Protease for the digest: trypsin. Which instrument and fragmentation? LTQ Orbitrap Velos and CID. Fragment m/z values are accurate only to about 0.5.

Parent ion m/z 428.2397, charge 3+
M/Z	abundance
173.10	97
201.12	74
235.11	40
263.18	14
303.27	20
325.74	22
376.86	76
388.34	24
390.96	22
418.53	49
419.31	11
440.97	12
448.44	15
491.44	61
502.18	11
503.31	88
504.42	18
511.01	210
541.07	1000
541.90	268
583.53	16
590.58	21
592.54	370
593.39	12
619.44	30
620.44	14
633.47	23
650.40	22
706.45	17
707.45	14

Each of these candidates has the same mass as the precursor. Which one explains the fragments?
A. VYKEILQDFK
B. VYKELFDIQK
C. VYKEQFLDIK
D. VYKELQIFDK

Candidate B. Looking at matched b and y ions, we get 7 for A, 10 for B, 4 for C and 7 for D.

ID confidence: 99%
Peaks accounted for: a2 (235.11), b2 (263.18), y5²⁺ (325.74), y3 (388.34), b6²⁺ (390.96), y4 (503.31), y4+i (504.42), y8²⁺ (511.01), y9²⁺ (592.54), b5 (633.47), y5 (650.40)